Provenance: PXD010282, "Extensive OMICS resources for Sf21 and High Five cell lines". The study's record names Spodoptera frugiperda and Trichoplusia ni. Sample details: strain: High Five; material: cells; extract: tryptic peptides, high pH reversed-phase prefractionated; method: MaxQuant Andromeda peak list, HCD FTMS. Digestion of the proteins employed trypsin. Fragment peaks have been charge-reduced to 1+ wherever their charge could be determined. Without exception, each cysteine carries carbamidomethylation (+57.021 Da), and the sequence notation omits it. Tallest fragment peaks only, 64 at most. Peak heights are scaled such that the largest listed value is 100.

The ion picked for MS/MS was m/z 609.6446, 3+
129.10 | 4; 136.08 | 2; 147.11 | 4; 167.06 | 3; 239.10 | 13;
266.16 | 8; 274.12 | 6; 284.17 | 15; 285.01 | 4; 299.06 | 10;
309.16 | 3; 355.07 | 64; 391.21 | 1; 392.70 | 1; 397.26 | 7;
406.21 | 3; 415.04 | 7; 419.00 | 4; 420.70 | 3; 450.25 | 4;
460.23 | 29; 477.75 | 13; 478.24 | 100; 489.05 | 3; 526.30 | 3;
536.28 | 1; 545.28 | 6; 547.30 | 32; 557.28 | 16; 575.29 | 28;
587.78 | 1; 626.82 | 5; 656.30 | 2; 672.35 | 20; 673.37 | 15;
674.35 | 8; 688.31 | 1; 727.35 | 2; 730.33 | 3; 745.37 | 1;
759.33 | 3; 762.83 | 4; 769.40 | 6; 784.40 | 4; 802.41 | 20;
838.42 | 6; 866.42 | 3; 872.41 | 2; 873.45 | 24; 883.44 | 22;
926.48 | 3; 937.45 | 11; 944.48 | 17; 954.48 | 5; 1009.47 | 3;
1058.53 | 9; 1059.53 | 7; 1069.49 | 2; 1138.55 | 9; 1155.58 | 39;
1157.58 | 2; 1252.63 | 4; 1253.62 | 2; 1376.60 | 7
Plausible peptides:
- RFSSPPPNAAEFEIHK | 0.99
Molecular formula: C83H123N23O24
Precursor mass error: +0.5 ppm
Bonds covered: 13 of 15
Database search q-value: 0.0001
Precursor neutral mass: 1825.912 Da
Stretches of unproven order: R1-S3
Peak identities: 129.10 [y1-18], 147.11 [y1], 266.16 [y2-18], 284.17 [y2], 309.16 [int PPN], 391.21 [b3], 392.70 [y6-18^2+], 397.26 [y3], 450.25 [a4], 460.23 [b4-18], 477.75 [b9^2+], 478.24 [b4], 526.30 [y4], 547.30 [a5], 557.28 [b5-18], 575.29 [b5], 626.82 [y11^2+], 672.35 [b6], 673.37 [y5], 769.40 [b7], 784.40 [y6-18], 802.41 [y6], 866.42 [b8-17], 873.45 [y7], 883.44 [b8], 926.48 [y8-18], 937.45 [b9-17], 944.48 [y8], 954.48 [b9], 1058.53 [y9], 1138.55 [y10-17], 1155.58 [y10], 1252.63 [y11]